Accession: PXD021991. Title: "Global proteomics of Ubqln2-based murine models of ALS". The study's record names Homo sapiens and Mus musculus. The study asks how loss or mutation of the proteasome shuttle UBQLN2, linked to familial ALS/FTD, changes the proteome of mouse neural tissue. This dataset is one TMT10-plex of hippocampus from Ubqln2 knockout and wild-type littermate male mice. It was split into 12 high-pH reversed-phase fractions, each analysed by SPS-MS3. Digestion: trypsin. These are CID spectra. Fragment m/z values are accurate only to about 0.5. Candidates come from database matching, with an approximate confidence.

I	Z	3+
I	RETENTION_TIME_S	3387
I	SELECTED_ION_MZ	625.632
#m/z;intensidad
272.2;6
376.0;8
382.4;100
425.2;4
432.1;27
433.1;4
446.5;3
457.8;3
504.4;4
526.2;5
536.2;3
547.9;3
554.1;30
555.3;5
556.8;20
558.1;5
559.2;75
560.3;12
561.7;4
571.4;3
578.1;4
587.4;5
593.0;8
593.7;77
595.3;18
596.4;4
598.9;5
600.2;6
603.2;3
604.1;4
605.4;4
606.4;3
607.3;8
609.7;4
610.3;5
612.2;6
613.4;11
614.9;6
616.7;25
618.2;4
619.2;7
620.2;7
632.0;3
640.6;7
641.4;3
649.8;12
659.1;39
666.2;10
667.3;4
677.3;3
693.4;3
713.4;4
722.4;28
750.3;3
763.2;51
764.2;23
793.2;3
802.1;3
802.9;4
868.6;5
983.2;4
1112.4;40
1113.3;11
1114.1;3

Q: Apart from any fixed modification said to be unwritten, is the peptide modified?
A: Yes. Present: a TMT 6/10/11-plex tag on the N-terminus and carbamidomethylation on C12.

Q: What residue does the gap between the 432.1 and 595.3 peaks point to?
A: The spacing comes out at 163.2. That corresponds to tyrosine (Y), residue mass 163.1.

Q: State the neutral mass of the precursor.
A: Take the m/z, subtract 1.00728, multiply what remains by 3, and you get 1873.874 Da.

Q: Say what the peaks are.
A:
y6(2+): 382.4
b3: 559.2
y6: 763.2
b8: 1112.4
y11(2+): 659.1
b11(2+): 722.4
y3: 432.1
y6 13C: 764.2
b8(2+): 556.8
y4: 595.3
b3 13C: 560.3
y11-H2O(2+): 649.8
b8 13C: 1113.3
y5: 666.2
y2: 272.2
y10(2+): 610.3
y3 13C: 433.1
y5 13C: 667.3
y9(2+): 561.7
y4 13C: 596.4
y4-NH3: 578.1

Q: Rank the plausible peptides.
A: [TMT6plex]-TEVPPDDEPAYC[Carbamidomethyl]PR (confident)

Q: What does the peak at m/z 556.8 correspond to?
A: The m/z 556.8 peak is b8(2+), meaning the first 8 residues (TEVPPDDE), charge 2+.

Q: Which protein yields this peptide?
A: Rho GTPase-activating protein 32 (ARHGAP32, A7KAX9, Homo sapiens), residues 1602 to 1615 (other genes whose proteins hold it: 1).

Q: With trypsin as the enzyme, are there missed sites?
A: There are none.